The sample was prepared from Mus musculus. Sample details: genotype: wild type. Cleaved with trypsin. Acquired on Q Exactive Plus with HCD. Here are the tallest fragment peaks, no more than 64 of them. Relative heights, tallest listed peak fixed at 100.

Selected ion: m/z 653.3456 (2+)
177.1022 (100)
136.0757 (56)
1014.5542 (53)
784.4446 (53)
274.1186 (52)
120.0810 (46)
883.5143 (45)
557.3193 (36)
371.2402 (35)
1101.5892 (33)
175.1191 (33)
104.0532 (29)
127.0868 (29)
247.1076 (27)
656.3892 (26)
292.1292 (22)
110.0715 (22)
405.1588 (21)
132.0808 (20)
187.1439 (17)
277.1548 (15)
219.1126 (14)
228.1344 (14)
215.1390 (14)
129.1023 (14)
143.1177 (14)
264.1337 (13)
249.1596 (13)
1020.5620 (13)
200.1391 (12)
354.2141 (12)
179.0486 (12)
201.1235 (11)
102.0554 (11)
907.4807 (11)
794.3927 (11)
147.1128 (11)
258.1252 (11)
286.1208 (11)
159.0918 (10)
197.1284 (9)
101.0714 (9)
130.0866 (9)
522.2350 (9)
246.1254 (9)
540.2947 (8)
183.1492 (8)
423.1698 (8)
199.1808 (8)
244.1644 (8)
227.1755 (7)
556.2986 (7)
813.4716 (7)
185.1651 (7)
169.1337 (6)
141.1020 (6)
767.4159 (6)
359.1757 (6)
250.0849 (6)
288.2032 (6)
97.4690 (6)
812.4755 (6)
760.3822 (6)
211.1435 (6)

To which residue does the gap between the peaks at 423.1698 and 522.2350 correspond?
A gap of 99.0652 fits valine (V), residue mass 99.0684.

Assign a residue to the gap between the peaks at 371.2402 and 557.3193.
The gap amounts to 186.0791; the matching residue is tryptophan (W) at residue mass 186.0793.

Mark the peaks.
a1 177.10, y8 1014.55, y6 784.44, b2-H2O 274.12, Imm-F 120.08, y7 883.51, y4 557.32, y3 371.24, y9 1101.59, y1 175.12, Imm-M 104.05, y5 656.39, b2 292.13, b3-H2O 405.16, internal VQ 228.13, a2 264.13, internal VQ-CO 200.14, y3-NH3 354.21, Imm-W 159.09, internal PV 197.13, Imm-Q 101.07, b4 522.24, y4-NH3 540.29, b3 423.17, internal PV-CO 169.13, y6-NH3 767.42, internal MVQ 359.18

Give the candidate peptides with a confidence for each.
  [+57.0215]-FSMVQVWPVR, probability 0.85

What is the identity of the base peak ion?
The ion at m/z 177.1022 is a1, corresponding to the first residue (F), charge 1+, minus CO.

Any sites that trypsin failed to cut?
It has none.

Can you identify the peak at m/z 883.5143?
m/z 883.5143: y7, the last 7 residues (VQVWPVR), charge 1+.

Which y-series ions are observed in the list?
y1, y3, y4, y5, y6, y7, y8 and y9.